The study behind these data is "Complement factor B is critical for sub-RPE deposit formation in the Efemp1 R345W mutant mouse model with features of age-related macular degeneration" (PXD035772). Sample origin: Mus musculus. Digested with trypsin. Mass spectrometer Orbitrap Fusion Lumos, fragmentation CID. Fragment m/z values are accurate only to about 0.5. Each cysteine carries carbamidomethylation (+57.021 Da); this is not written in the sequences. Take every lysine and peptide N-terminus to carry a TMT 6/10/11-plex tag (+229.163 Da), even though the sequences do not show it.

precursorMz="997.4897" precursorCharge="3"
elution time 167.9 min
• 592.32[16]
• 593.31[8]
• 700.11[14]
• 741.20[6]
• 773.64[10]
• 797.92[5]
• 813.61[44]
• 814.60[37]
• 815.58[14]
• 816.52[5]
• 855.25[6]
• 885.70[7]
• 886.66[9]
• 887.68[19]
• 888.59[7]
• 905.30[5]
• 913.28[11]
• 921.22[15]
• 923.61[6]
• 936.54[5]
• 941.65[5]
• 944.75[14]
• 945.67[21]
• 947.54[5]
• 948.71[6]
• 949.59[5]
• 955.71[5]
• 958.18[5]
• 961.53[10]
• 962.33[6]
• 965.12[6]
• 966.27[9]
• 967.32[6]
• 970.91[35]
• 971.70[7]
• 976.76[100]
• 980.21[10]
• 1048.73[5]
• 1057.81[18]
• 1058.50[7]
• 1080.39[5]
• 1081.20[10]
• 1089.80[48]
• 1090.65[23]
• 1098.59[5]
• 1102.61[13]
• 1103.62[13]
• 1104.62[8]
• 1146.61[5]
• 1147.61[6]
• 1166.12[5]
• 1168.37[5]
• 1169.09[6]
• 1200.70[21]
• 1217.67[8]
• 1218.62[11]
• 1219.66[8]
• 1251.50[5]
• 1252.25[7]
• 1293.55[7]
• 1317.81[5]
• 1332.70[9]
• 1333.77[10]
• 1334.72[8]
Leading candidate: QSFPPVCTHN[Deamidated]M[Oxidation]LDDSSDPILTTIR
How sure: about even, 55%
Other possibilities: Q[Deamidated]SFPPVCTHNM[Oxidation]LDDSSDPILTTIR (less likely, 5%); QSFPPVCTHNM[Oxidation]LDDSSDPILTTIR via the M+1 peak (less likely, 5%)
Observed mass: 2989.447 Da
Peak identities under the best match:
y7 813.61
y10 1102.61
y11 1217.67
y12 1332.70
b3 592.32
b6 885.70
b8 1146.61
b10^2 700.11
b11^2 773.64
b13^2 887.68
b14^2 944.75
b17^2 1089.80
b3 13C 593.31